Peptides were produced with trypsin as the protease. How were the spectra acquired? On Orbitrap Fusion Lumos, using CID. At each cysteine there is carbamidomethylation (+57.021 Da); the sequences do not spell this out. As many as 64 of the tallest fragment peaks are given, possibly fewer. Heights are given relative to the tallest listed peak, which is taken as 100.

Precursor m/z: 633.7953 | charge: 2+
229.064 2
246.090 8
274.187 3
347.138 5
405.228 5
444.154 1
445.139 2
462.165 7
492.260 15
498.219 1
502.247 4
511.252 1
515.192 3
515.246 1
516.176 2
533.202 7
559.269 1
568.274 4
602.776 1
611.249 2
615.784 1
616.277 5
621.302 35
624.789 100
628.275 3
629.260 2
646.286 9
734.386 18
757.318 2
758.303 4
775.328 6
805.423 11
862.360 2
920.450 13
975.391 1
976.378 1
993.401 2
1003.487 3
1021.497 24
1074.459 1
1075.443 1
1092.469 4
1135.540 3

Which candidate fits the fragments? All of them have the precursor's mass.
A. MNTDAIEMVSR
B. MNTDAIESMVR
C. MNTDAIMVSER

Which one? B, MNTDAIESMVR. b and y ion matches: 16 for A, 20 for B and 14 for C.

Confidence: 99%
Annotation:
mz,ion
229.064,b2-NH3
246.090,b2
274.187,y2
347.138,b3
405.228,y3
444.154,b4-H2O
445.139,b4-NH3
462.165,b4
492.260,y4
502.247,y9-H2O++
511.252,y9++
515.192,b5-H2O
516.176,b5-NH3
533.202,b5
559.269,y10-H2O++
568.274,y10++
621.302,y5
624.789,parent-H2O++
628.275,b6-H2O
629.260,b6-NH3
646.286,b6
734.386,y6
757.318,b7-H2O
758.303,b7-NH3
775.328,b7
805.423,y7
862.360,b8
920.450,y8
975.391,b9-H2O
976.378,b9-NH3
993.401,b9
1003.487,y9-H2O
1021.497,y9
1074.459,b10-H2O
1075.443,b10-NH3
1092.469,b10
1135.540,y10